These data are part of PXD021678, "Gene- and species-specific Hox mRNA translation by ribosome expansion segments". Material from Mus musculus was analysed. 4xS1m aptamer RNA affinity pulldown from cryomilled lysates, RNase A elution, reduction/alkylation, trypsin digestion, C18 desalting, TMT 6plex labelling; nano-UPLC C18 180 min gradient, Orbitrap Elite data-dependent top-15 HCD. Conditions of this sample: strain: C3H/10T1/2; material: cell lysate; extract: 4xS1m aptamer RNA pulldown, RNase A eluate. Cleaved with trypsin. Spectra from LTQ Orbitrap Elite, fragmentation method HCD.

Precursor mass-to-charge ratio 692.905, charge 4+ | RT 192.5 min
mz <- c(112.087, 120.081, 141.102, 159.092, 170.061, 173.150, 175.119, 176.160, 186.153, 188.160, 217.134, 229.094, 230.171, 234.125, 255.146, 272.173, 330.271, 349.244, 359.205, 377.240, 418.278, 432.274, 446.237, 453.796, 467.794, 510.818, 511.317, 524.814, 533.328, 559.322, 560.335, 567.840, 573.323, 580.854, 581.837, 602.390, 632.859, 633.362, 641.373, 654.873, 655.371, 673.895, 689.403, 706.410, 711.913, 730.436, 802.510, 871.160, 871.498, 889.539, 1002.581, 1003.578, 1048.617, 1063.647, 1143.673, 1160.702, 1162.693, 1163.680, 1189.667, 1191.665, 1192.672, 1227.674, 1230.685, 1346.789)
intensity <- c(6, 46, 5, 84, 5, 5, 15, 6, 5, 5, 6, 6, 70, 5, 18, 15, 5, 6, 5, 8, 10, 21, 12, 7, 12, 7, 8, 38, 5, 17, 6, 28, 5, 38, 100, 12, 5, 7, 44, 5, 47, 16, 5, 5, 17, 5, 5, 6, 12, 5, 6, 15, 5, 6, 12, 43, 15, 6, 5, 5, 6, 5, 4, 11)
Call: (tmt)-FK(tmt)EANNFLWPFK(tmt)LSSPR - near certain
Chemical formula: C124[13C]12H205N28[15N]3O30; Calculated monoisotopic mass: 2767.5782 Da; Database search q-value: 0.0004; Precursor neutral mass: 2767.591 Da; Residues whose order the peaks leave open: K2-E3, F11-K12
Marked peaks: {"Imm-R-17": 112.087, "Imm-F": 120.081, "Imm-W": 159.092, "y1": 175.119, "int. NN": 229.094, "intact tag": 230.171, "y2-17": 255.146, "y2": 272.173, "a1": 349.244, "y3": 359.205, "b1": 377.240, "b3^2": 432.274, "y4": 446.237, "b4^2": 467.794, "b5^2": 524.814, "y5": 559.322, "b6-17^2": 573.323, "y8^2": 580.854, "b6^2": 581.837, "int. PFK(tmt)": 602.390, "b7^2": 655.371, "y9^2": 673.895, "b8^2": 711.913, "y10^2": 730.436, "int. PFK(tmt)LS": 802.510, "int. PFK(tmt)LSS": 889.539, "b5": 1048.617, "y7": 1063.647, "y8-17": 1143.673, "y8": 1160.702, "y9": 1346.789}